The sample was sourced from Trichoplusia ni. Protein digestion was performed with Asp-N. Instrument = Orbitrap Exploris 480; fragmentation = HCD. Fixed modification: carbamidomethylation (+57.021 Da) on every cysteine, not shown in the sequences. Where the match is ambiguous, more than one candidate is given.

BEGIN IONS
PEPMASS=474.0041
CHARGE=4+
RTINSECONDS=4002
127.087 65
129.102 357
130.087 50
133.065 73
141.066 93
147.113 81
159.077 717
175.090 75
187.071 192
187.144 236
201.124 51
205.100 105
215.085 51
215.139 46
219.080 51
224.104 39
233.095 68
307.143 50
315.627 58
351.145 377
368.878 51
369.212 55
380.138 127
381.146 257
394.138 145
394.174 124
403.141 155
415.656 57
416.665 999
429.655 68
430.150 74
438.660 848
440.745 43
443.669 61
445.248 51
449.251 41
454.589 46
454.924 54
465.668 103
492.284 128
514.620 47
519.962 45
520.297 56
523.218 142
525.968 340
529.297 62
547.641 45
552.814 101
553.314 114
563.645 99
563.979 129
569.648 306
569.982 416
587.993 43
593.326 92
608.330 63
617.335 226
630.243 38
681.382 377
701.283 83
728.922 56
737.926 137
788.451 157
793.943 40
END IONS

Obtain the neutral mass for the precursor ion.
First m/z − 1.00728, then × 4: 1891.987 Da.

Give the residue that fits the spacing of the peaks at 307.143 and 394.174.
The two peaks differ by 87.031; this matches serine (S), residue mass 87.032.

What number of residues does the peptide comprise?
16 residues.

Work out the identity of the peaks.
129.102 (y1-18) | 130.087 (y1-17) | 147.113 (y1) | 159.077 (a2) | 187.071 (b2) | 307.143 (y2) | 368.878 (y9^3) | 369.212 (y9^3 iso1) | 394.174 (y3) | 445.248 (y15^4) | 454.589 (y11^3) | 454.924 (y11^3 iso1) | 492.284 (y12^3) | 523.218 (y4) | 525.968 (y13^3) | 552.814 (y9^2) | 553.314 (y9^2 iso1) | 569.648 (y14^3) | 569.982 (y14^3 iso1) | 593.326 (y15^3) | 608.330 (y10-18^2) | 617.335 (y10^2) | 681.382 (y11^2) | 728.922 (y12-18^2) | 737.926 (y12^2) | 788.451 (y13^2)

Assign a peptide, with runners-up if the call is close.
DAMTLKEARKLIESCK
Estimated probability: 99%